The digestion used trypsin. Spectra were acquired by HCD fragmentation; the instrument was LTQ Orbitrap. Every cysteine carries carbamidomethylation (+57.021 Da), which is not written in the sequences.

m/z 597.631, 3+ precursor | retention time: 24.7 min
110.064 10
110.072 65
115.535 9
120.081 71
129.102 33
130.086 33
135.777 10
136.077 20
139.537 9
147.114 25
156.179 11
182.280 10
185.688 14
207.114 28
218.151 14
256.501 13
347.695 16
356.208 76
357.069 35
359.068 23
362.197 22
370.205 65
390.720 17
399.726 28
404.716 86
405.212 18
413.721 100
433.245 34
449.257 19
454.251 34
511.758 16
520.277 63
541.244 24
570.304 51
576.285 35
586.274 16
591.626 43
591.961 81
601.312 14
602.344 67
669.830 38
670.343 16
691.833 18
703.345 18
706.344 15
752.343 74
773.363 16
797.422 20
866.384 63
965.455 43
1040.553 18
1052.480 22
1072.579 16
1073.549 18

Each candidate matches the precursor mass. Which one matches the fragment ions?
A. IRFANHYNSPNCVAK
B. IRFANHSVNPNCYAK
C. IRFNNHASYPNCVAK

B

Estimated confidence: confident
Ion assignments:
y(1) 147.114
y(2) 218.151
y(4) 541.244
y(6) 752.343
y(7) 866.384
y(8) 965.455
y(9) 1052.480
b(5) 602.344
b(6)^2 370.205
b(7)^2 413.721
b(9)^2 520.277
y(1)-H2O 129.102
y(1)-NH3 130.086
y(10)-H2O^2 586.274
b(7)-H2O^2 404.716
b(7)-NH3^2 405.212
b(8)-H2O^2 454.251
prec-H2O^3 591.626
prec-NH3^3 591.961
immonium H 110.072
immonium F 120.081
immonium Y 136.077